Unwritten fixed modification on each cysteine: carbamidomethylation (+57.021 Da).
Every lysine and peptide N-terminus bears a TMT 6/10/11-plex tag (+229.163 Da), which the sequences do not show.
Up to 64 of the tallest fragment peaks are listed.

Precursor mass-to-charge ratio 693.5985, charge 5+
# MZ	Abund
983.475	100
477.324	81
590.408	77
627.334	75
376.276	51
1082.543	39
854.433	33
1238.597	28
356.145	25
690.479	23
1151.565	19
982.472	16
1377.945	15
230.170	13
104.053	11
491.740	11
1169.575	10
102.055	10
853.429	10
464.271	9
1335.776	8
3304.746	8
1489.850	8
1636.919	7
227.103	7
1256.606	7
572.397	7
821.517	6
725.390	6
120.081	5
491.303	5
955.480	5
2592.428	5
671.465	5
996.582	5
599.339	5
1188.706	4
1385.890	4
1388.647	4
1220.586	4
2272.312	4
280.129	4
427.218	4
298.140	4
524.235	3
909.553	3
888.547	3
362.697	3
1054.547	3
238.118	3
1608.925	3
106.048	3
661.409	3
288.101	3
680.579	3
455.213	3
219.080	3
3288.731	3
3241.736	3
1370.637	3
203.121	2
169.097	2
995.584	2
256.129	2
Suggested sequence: VLMEKEFPGFLENQKDPLAVDK, probability 90%
Elemental formula: C148[13C]16H263N31[15N]4O43S; Error: -1.3 ppm; Explained intensity: 15%; From protein: Protein S100-A10 (S100A10, P60903); Location: 33-54; Species: Homo sapiens; Order not fixed by the main ion series: V1-E6, P8-G9, L11-L18, A19-V20
Annotated peaks: E immonium at 102.055 | M immonium at 104.053 | F immonium at 120.081 | tag ion at 230.170 | y1 at 376.276 | y2 at 491.303 | y4 at 661.409 | b6 at 1188.706 | b7 at 1335.776 | b9 at 1489.850 | a10 at 1608.925 | b10 at 1636.919

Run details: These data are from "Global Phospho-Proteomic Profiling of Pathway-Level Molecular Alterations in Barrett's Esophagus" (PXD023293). Sample organism: Homo sapiens. Proteins were proteolysed with trypsin. Acquisition instrument: Q Exactive HF-X. These are deconvoluted peaks, so an ion of higher charge, the precursor included, can appear at its 1+ m/z.